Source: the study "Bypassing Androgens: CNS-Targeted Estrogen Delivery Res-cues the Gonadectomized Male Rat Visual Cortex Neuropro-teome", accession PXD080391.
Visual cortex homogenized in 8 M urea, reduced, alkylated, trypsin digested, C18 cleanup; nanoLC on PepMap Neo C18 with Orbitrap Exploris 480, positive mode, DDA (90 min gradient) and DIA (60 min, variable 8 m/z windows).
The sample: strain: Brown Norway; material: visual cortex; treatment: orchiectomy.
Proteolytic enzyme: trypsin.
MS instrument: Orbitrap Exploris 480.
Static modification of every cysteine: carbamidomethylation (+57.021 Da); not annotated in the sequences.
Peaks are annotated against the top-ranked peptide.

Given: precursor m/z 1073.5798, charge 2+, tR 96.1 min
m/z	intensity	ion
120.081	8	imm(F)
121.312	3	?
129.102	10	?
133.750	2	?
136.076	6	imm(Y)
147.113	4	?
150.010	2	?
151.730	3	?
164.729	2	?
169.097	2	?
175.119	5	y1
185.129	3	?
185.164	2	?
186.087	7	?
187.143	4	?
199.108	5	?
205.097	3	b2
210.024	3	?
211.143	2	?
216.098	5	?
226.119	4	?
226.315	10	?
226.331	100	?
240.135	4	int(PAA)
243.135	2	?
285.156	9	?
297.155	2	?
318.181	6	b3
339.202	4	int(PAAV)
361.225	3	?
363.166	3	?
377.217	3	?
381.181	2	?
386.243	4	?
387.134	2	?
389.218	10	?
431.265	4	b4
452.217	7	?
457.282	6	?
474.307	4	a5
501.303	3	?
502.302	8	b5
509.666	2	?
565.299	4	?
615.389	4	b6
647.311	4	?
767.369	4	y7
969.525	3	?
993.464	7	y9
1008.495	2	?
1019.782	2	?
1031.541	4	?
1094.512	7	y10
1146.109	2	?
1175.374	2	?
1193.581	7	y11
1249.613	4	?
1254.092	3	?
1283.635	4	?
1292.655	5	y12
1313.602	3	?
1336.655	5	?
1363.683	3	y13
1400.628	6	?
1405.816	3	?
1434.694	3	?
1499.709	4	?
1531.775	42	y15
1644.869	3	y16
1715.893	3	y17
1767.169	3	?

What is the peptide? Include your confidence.
GFLLALPAAVVTPEAASEAYR 99%
Apparently also in the isolation window: NAVSQFVSSMSASADVLAM(ox)SK (2+, m/z 1073.51): y1 147.113, b2 186.087, b3 285.156, y3 381.181, y4 452.217, y5 565.299, b6 647.311, y13 1313.602, y15 1499.709